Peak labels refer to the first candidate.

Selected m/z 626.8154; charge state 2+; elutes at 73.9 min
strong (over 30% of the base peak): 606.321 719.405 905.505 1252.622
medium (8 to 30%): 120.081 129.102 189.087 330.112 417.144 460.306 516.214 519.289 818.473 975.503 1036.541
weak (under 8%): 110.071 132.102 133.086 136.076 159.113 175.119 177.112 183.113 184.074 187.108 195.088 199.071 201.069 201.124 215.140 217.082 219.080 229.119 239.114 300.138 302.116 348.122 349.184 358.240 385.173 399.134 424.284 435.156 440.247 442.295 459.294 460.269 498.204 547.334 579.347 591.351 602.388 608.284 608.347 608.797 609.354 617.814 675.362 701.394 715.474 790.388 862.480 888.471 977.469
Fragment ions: 159.11: internal-SV-CO, 175.12: y1+, 183.11: internal-IS-H2O, 187.11: internal-SV, 189.09: a2+, 199.07: b2-H2O+, 201.07: internal-MS-H2O, 201.12: internal-IS, 217.08: b2+, 219.08: internal-MS, 330.11: b3-H2O+, 348.12: b3+, 349.18: y3+, 417.14: b4-H2O+, 435.16: b4+, 516.21: b5-H2O+, 519.29: y5+, 606.32: y6+, 617.81: p-H2O++, 701.39: y7-H2O+, 719.41: y7+, 818.47: y8+, 888.47: y9-NH3+, 905.51: y9+, 1036.54: y10+, 1252.62: p+
Sequence: DTMSVISGISSR
Assignment confidence: very strong, 99%
Modified residues: none; Elemental formula: C50H89N15O20S; Theoretical neutral mass: 1251.6129 Da; Explained intensity: 71%; Backbone bonds with an ion: 8 of 11; Organism: Homo sapiens; Order taken from the database: D1-T2, G8-I9

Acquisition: The material is from Homo sapiens. The workflow contained no protease digestion step. The instrument used was Orbitrap Ascend.